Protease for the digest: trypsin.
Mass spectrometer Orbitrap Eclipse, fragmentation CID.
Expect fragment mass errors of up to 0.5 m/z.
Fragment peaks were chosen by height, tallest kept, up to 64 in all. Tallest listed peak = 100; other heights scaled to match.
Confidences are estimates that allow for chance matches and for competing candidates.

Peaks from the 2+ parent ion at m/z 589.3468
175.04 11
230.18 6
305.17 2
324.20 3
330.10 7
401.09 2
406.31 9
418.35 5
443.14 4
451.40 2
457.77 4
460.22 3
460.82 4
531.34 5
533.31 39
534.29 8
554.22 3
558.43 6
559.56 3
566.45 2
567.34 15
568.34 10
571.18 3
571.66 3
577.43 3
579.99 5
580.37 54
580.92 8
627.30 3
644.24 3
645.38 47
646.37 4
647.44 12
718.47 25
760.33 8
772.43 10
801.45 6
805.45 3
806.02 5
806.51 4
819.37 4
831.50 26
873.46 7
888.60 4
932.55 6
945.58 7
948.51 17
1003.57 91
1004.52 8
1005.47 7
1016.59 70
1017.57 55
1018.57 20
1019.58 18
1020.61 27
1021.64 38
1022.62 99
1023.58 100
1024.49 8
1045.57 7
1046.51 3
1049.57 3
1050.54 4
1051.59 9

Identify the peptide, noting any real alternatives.
(tmtpro)-TQIALGDR - 99%

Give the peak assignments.
y1 = 175.04, y3-NH3 = 330.10, b1 = 406.31, y4-NH3 = 443.14, y4 = 460.22, y5 = 531.34, b2 = 534.29, p-H2O 2+ = 580.37, y6-NH3 = 627.30, b3 = 647.44, b4 = 718.47, y7 = 772.43, b5 = 831.50, b6 = 888.60, b7 = 1003.57, b7 iso1 = 1004.52

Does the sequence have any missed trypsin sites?
No missed cleavages.

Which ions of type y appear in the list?
y1, y4, y5 and y7.